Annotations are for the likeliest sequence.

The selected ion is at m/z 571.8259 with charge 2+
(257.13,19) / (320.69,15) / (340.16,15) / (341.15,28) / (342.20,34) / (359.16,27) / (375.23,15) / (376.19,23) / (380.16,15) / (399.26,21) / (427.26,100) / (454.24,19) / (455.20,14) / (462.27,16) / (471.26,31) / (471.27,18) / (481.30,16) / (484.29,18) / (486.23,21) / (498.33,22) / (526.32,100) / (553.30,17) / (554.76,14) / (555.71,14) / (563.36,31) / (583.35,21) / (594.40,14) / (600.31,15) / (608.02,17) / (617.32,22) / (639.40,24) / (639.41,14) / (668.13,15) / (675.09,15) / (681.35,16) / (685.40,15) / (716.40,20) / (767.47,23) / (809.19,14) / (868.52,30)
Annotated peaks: y4 at 376.19, y6 +LQ at 617.32, y7 +V at 716.40, b4 at 427.26, b5 +V at 526.32, b6 +L at 639.41, b7 +Q at 767.47, b8 +T at 868.52, y3-H2O at 257.13, y4-NH3 at 359.16, y5-H2O at 486.23, y6-NH3 at 600.31, a4 at 399.26, a5 at 498.33, internal-LEV at 342.20, internal-LQTQ at 471.26
Assignment: AILEVLQTQGA, 99%
Modifications: none; Cleavages seen: 5 of 10; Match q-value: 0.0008; Source protein: Triokinase/FMN cyclase (Tkfc, Q8VC30); Position in protein: 568-578; Organism: Mus musculus; Precursor neutral mass: 1141.637 Da

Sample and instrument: The origin of the sample is Mus musculus. Recorded for this sample: material: liver; extract: endogenous peptide extract. The peptides went into the measurement without being digested by a protease. The mass spectrometer used for acquisition was timsTOF HT.